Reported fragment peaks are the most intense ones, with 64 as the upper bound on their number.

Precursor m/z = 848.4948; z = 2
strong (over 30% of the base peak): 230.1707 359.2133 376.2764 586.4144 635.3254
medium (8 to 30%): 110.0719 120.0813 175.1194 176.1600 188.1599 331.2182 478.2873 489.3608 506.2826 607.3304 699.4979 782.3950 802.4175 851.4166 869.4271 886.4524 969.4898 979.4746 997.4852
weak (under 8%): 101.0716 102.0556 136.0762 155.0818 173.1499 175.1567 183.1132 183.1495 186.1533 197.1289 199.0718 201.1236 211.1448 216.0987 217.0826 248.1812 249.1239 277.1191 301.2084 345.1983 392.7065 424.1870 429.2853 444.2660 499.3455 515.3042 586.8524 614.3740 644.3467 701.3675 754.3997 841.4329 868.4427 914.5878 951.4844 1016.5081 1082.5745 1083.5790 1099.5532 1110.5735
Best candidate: (tmt)-EFEFSQLPLK(tmt) [99%]
Modifications: a TMT 6/10/11-plex tag on the N-terminus and a TMT 6/10/11-plex tag on K10
Share of listed intensity explained: 78%
From protein: Signal recognition particle receptor subunit beta (Srprb, P47758)
Species: Mus musculus
Order not shown by the fragments: none
Marked peaks:
230.1707  tag ion
586.4144  y3
376.2764  y1
635.3254  b3
359.2133  b1
997.4852  b6
120.0813  Imm-F
331.2182  a1
506.2826  b2
782.3950  b4
869.4271  b5
607.3304  a3
969.4898  a6
979.4746  b6-H2O
489.3608  y2
699.4979  y4
478.2873  a2
851.4166  b5-H2O
754.3997  a4
101.0716  Imm-Q
277.1191  internal FE
1110.5735  b7
183.1495  internal LP-CO
102.0556  Imm-E
841.4329  a5
216.0987  internal SQ
914.5878  y6
586.8524  y8-H2O(2+)
1083.5790  a7 13C
211.1448  internal LP
1082.5745  a7
249.1239  internal FE-CO
424.1870  internal FEF

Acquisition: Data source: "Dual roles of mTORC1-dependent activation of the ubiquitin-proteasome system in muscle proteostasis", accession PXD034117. The sample material stems from Mus musculus. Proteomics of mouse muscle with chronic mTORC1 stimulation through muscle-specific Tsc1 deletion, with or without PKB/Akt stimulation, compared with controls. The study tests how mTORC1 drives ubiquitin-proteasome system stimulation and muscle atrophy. Experimental condition: material: skeletal muscle. The digesting enzyme was trypsin. Spectra from Q Exactive HF.